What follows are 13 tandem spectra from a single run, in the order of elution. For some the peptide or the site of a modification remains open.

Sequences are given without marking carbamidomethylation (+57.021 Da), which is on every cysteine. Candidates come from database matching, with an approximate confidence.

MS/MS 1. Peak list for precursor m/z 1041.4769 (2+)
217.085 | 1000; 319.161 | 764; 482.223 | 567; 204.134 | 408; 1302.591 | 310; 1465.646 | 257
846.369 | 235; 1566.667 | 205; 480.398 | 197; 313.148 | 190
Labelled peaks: y2 +GK at 204.13; y3 +N[Deamidated] at 319.16; y4 +Y at 482.22; y7 +NSY at 846.37; y11 at 1302.59; y12 +Y at 1465.65
Ranked matches:
* GQSATATYTNLQNSYYN[Deamidated]GK: 90%

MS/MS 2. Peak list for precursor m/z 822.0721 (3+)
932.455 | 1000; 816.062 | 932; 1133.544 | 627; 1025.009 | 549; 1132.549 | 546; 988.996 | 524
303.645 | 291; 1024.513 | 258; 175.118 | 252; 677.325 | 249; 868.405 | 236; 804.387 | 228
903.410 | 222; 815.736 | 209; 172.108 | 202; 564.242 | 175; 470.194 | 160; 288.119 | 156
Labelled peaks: y1 +R at 175.12; y14²⁺ at 868.41; y15²⁺ +K at 932.46; y16²⁺ +I at 989.00; y17²⁺ +A at 1024.51; y19²⁺ +SE at 1132.55; a2 at 172.11; p-H2O³⁺ at 815.74; p-NH3³⁺ at 816.06; internal ASE at 288.12; y17²⁺+i at 1025.01
Ranked matches:
* QASEAIKEEAERAGQYYINHR isolated at M+1: 85%

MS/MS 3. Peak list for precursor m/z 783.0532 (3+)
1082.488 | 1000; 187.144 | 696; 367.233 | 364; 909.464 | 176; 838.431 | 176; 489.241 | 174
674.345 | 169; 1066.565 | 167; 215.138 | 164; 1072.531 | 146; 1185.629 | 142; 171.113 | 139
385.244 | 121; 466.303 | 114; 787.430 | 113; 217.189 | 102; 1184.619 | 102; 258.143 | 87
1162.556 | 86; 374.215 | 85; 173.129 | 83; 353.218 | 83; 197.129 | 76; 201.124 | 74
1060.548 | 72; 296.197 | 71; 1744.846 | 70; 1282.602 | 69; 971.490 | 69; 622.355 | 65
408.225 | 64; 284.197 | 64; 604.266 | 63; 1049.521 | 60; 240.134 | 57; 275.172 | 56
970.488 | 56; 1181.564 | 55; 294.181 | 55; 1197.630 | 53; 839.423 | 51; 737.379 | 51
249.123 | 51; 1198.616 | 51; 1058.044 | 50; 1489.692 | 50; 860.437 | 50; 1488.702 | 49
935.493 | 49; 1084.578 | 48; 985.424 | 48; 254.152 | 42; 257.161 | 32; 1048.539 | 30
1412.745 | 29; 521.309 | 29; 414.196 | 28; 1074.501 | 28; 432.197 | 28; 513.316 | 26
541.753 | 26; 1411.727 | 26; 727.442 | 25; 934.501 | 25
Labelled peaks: y2 +FK at 294.18; y3 +N at 408.23; y4 +L at 521.31; y5 +T at 622.36; y6 +D at 737.38; y7 +T at 838.43; y8 +A at 909.46; y9 +Y at 1072.53; y13 at 1488.70; b2 +IS at 201.12; b3 +G at 258.14; b3-H2O at 240.13; b5-H2O at 414.20; a2 at 173.13; y13+i at 1489.69
Ranked matches:
* ISGSSIGEKN[Deamidated]GMIYATDTLNFK: 90%

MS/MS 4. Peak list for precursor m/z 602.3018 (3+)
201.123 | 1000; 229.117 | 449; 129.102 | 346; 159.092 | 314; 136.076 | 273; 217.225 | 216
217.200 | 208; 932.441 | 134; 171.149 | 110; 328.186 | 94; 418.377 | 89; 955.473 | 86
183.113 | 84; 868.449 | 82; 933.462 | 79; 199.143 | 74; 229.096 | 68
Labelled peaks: y3²⁺ +FAK at 183.11; y7 at 932.44; b2 +DI at 229.12; b3 +V at 328.19; y1-H2O at 129.10; y7-CH4SO at 868.45; y8-CH4SO at 955.47; a2 at 201.12; internal VV-CO at 171.15; internal VV at 199.14; imm W at 159.09
Ranked matches:
* DIVVTAWSPHWM[Oxidation]FAK isolated at M+1: 80%

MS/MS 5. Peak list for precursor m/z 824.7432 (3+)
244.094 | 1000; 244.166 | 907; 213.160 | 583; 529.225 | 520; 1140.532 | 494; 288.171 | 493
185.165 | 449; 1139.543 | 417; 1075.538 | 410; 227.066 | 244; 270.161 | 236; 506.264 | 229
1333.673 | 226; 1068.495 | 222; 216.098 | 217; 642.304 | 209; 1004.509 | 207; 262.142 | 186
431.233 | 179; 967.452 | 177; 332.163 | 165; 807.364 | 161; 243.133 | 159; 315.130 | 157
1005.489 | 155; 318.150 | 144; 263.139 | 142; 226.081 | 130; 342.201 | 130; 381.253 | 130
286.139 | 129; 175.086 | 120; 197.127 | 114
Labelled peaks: y2 +DK at 262.14; y4 +ML at 506.26; y8 at 967.45; y9 +T at 1068.50; y10 +A at 1139.54; b2 +VL at 213.16; b3 +E at 342.20; y9-CH4SO at 1004.51; y10-CH4SO at 1075.54; a2 at 185.17; internal PST at 286.14; internal PSTNE at 529.23
Ranked matches:
* VLEYSVPSTNEIATTM[Oxidation]NVMLDK isolated at M+1: 85%

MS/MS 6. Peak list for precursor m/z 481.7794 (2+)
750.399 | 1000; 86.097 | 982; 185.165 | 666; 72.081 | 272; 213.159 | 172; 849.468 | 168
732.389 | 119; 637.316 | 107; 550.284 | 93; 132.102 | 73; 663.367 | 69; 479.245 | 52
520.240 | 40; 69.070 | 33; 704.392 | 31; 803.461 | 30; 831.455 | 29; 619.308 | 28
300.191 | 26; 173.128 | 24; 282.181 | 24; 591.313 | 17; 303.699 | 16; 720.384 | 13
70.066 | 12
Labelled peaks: y1 +L at 132.10; y4 +PE[Cation:Na]V at 479.25; y5 +A at 550.28; y6 +L at 663.37; y7 +S at 750.40; y8 +V at 849.47; b2 +IV at 213.16; b3 +S at 300.19; b7 at 732.39; b8 +V at 831.46; b3-H2O at 282.18; a2 at 185.17; a7 at 704.39; a8 at 803.46; imm P at 70.07; imm V at 72.08; imm L/I at 86.10
Ranked matches:
* IVSLAPEVL with a sodium ion in place of a proton (+21.982 Da) (unlocalised): 90%

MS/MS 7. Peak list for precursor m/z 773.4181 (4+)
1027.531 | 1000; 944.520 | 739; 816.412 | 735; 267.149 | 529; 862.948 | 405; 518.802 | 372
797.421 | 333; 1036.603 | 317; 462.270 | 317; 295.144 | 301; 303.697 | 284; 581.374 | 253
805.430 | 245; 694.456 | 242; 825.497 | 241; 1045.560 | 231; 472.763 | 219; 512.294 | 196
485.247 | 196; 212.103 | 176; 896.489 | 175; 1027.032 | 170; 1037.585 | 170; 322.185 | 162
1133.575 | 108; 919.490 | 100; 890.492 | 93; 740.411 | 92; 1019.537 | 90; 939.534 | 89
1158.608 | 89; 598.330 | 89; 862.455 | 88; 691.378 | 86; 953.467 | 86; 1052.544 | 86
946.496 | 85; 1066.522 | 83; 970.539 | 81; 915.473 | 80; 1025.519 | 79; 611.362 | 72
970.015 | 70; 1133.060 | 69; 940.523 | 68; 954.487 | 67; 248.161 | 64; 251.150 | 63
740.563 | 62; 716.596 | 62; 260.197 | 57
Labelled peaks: y2 +LK at 260.20; y5 +AHL at 581.37; y6 +L at 694.46; y7 +M at 825.50; y8 +N at 939.53; y9 +P at 1036.60; y9²⁺ at 518.80; b4 at 512.29; b5 +V at 611.36; b6 +E at 740.41; b7 +G at 797.42; b8 +V at 896.49; b9 +E at 1025.52; b12²⁺ +VTR at 691.38; b14²⁺ +IN[Deamidated] at 805.43; b15²⁺ +D at 862.95; b16²⁺ +L at 919.49; b17²⁺ +T at 970.02; b18²⁺ +D at 1027.53; b20²⁺ +PN at 1133.06; internal PN at 212.10; internal HL at 251.15; internal LAH at 322.19
Ranked matches:
* RIQNVEGVEVTRIN[Deamidated]DLTDPNMLAHLLK isolated at M+1: 90%

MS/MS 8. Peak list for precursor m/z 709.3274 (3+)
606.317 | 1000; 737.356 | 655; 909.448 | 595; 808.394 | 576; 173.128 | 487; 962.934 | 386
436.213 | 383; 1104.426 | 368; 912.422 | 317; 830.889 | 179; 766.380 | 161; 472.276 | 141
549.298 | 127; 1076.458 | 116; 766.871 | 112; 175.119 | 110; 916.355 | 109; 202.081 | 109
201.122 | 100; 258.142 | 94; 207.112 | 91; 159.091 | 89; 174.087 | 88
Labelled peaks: y1 +R at 175.12; y4 +SSS at 436.21; y5 +I at 549.30; y6 +G at 606.32; y7 +M at 737.36; y8 +A at 808.39; y9 +T at 909.45; y15²⁺ at 766.38; y16²⁺ +E at 830.89; y17²⁺ +Y at 912.42; y18²⁺ +T at 962.93; b2 +NS at 202.08; b8 at 916.36; b10 +ST at 1104.43; a2 at 174.09; internal IS-CO at 173.13; internal IS at 201.12; internal AVS at 258.14
Ranked matches:
* NSTYEEAVSTLTAMGISSSR with a sodium ion in place of a proton (+21.982 Da) (unlocalised): 90%

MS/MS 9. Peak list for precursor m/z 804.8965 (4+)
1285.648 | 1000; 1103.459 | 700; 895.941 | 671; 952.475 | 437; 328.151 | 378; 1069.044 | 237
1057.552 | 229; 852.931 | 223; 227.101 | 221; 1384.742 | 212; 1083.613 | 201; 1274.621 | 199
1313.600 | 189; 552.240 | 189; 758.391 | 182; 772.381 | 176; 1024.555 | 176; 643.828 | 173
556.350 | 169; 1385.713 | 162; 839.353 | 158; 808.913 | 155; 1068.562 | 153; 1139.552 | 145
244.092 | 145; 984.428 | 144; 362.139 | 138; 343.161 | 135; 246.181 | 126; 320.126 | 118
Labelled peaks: y2 +VK at 246.18; y5 +PNV at 556.35; y9 at 1083.61; y12 +VSD at 1384.74; y13²⁺ +M at 758.39; y14²⁺ +T at 808.91; y16²⁺ +SS at 895.94; y17²⁺ +L at 952.48; y19²⁺ +PL at 1057.55; b3 +TPE at 328.15; b7 at 839.35; b9 +YT at 1103.46; b11 +PL at 1313.60; internal PE at 227.10; internal STM at 320.13
Ranked matches:
* TPEVDQFYTPLLSSTMVSDELERPNVVK and a sodium ion in place of a proton (+21.982 Da), position not fixed by the fragments: 40%

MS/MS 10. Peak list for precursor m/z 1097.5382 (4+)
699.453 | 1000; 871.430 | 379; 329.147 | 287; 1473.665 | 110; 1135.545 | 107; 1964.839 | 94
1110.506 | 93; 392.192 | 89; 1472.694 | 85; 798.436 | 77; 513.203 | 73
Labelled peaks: y3 +MNK at 392.19; y10 at 1110.51; y13 +NTF at 1472.69; y20²⁺ at 1135.55; b3 +VND at 329.15; b7 at 798.44
Ranked matches:
* VNDLKDIFENSDYITIHVPLNDETKNTFNADSFALMNK isolated at M+1: 55%

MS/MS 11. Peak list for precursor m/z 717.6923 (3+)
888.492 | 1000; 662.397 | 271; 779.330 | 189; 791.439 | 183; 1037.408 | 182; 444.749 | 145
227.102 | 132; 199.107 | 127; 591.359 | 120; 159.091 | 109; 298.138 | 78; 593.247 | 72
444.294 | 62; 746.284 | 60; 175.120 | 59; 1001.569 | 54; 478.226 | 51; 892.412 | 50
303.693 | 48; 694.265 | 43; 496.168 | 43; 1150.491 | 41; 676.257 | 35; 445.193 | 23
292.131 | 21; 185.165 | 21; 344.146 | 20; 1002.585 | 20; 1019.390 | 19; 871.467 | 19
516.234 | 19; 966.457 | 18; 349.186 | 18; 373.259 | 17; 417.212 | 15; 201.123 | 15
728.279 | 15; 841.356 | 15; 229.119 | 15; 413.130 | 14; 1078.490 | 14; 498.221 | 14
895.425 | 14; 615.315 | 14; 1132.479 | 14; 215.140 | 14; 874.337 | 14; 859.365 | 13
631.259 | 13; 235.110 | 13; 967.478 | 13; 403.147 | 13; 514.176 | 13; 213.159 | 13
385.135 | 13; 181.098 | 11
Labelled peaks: y1 +R at 175.12; y3 +VV at 373.26; y4 +A at 444.29; y5 +F at 591.36; y6 +A at 662.40; y7 +E at 791.44; y8 +P at 888.49; y8²⁺ at 444.75; y9 +L at 1001.57; b2 +YQ at 292.13; b6 at 694.27; b9 +LDD at 1037.41; b10 +L at 1150.49; y8-NH3 at 871.47; b6-H2O at 676.26; b9-H2O at 1019.39; b10-H2O at 1132.48; internal PE-CO at 199.11; internal LD-CO at 201.12; internal TL at 215.14; internal PE at 227.10; internal LD at 229.12; internal PEA at 298.14; internal LDD at 344.15; internal N[Deamidated]GET at 403.15; internal TLDD at 445.19; internal PEAFAV at 615.32
Ranked matches:
* YQN[Deamidated]GETLDDLLPEAFAVVR: 90%

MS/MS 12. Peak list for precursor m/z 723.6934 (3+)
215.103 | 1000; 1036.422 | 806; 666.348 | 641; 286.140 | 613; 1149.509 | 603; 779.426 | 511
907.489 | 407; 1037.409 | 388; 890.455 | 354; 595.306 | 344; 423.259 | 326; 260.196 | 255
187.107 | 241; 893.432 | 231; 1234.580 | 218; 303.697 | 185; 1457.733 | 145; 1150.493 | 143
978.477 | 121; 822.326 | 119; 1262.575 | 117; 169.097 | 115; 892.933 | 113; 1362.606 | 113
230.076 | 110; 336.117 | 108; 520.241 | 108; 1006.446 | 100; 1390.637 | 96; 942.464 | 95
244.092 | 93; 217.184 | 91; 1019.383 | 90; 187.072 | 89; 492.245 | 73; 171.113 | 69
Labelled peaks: y2 +LK at 260.20; y3 +Y at 423.26; y5 +GD at 595.31; y6 +A at 666.35; y7 +I at 779.43; y8 +Q at 907.49; y16²⁺ at 892.93; y17²⁺ +V at 942.46; b2 +VD at 215.10; b3 +A at 286.14; b10 at 1036.42; b11 +L at 1149.51; b12 +L at 1262.58; b13 +Q at 1390.64; y8-NH3 at 890.46; b10-NH3 at 1019.38; a2 at 187.11; internal AV at 171.11; internal DA at 187.07; internal AGD at 244.09; internal GDY at 336.12; y16²⁺+i at 893.43
Ranked matches:
* VDAVDNVDADLLQIAGDYLK plus a sodium ion in place of a proton (+21.982 Da), site not determined: 90%

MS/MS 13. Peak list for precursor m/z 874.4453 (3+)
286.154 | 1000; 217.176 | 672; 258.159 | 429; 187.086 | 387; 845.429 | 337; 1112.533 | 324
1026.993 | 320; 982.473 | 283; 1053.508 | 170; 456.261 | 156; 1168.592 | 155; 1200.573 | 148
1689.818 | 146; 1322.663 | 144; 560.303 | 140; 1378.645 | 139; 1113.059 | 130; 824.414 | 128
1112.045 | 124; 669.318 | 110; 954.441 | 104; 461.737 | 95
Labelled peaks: nothing assigned
Ranked matches: none found

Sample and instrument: The sample analysed here came from Streptococcus mutans serotype C. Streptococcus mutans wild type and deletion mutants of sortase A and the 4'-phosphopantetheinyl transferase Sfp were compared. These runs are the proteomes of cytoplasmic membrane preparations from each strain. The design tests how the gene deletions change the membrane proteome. Sample conditions: material: cytoplasmic membrane; medium: Terleckyj defined medium; genotype: sfp deletion. Enzymatic digestion was performed using trypsin. Which instrument? Q Exactive HF.